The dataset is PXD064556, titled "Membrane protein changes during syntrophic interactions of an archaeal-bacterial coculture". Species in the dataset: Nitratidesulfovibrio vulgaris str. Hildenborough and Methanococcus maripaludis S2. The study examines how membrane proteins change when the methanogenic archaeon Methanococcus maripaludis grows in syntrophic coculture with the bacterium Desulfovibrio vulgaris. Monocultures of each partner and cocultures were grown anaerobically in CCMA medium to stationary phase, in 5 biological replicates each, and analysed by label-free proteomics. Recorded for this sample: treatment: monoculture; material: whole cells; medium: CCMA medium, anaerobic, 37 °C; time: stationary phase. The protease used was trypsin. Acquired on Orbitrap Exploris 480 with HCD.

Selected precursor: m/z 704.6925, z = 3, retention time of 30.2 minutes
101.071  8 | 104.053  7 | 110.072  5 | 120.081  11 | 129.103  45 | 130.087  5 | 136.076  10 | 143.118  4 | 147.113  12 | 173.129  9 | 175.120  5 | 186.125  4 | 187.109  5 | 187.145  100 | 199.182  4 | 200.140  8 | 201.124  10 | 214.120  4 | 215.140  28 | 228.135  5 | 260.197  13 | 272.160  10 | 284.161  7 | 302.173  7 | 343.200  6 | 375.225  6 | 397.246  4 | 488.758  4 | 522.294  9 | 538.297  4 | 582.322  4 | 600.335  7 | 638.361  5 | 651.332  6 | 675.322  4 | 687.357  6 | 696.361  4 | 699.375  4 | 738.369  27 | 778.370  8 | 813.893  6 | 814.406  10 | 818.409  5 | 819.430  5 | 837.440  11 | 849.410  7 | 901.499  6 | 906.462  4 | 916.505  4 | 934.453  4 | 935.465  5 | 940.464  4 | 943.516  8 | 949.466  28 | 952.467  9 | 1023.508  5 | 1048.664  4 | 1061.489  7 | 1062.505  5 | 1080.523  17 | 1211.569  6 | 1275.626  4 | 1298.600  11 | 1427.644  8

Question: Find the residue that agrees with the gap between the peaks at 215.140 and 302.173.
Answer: A residue mass of 87.032, that of serine (S), matches the observed gap of 87.033.

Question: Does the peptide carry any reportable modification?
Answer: No, nothing to report.

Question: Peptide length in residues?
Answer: A total of 20 residues.

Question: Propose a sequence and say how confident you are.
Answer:
* TISLAAKESMGADVSEFDLK | firm, 99%

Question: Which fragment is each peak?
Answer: 104.053 -> imm(M) | 120.081 -> imm(F) | 129.103 -> y1-18 | 130.087 -> y1-17 | 147.113 -> y1 | 173.129 -> internal IS-28 | 187.109 -> internal VS | 187.145 -> a2 | 200.140 -> internal AK | 201.124 -> internal IS | 215.140 -> b2 | 260.197 -> y2 | 272.160 -> internal SLA | 284.161 -> b3-18 | 302.173 -> b3 | 343.200 -> internal SLAA | 375.225 -> y3 | 397.246 -> b4-18 | 522.294 -> y4 | 651.332 -> y5 | 738.369 -> y6 | 778.370 -> y14^2 | 813.893 -> y15^2 | 819.430 -> y7-18 | 837.440 -> y7 | 849.410 -> y16^2 | 901.499 -> b9 | 934.453 -> y8-18 | 940.464 -> y18-18^2 | 949.466 -> y18^2 | 952.467 -> y8 | 1023.508 -> y9 | 1062.505 -> y10-18 | 1080.523 -> y10 | 1211.569 -> y11 | 1275.626 -> b13 | 1298.600 -> y12 | 1427.644 -> y13

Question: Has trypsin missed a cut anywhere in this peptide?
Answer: Cleavage did not occur after K7; the total is 1.

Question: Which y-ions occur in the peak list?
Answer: y1, y2, y3, y4, y5, y6, y7, y8, y9, y10, y11, y12, y13, y14, y15, y16 and y18.